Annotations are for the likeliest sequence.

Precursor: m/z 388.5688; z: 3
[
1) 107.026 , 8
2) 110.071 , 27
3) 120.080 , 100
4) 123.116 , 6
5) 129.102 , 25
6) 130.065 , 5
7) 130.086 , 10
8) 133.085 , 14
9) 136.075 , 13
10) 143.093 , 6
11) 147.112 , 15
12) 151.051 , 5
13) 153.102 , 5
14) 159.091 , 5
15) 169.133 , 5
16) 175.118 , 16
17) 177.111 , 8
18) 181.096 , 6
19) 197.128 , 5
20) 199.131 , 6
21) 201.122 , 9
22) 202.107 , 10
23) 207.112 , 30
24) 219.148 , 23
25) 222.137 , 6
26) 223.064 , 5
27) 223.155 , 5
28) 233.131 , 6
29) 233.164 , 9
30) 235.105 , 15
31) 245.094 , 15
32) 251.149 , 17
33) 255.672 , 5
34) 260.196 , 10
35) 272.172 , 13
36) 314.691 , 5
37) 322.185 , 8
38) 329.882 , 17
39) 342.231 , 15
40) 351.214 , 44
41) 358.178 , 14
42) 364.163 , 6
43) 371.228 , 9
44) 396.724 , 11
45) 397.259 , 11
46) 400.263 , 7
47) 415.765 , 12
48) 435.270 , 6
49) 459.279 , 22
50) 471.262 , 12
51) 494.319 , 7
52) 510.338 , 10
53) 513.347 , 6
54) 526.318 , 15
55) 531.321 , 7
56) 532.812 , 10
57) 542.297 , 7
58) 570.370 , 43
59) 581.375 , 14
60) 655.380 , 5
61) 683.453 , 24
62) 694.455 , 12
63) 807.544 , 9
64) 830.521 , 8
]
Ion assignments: 120.080 is F immonium, 175.118 is y1, 219.148 is a2, 272.172 is y2, 342.231 is y6²⁺, 400.263 is y3, 415.765 is y7²⁺, 459.279 is y8²⁺, 513.347 is y4, 532.812 is y9²⁺, 570.370 is y5, 683.453 is y6, 830.521 is y7
Sequence: VFSFLGLKPR (firm)
Mods: none
Molecular formula: C57H90N14O12
Mass error: -1.5 ppm
Explained intensity: 35%
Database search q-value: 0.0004
Protein match: SH3 domain-binding glutamic acid-rich-like protein 2 (SH3BGRL2, Q9UJC5)
Location: 91-100
Neutral mass: 1162.685 Da
Stretches of unproven order: none

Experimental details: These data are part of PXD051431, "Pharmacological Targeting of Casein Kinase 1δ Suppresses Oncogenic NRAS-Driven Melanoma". The sample derives from Homo sapiens. The sample: material: cells; treatment: bait: FLAG-S-USP46; extract: tandem affinity purification (anti-FLAG then S-protein). Digested with trypsin. Fragmentation: HCD; instrument: Q Exactive.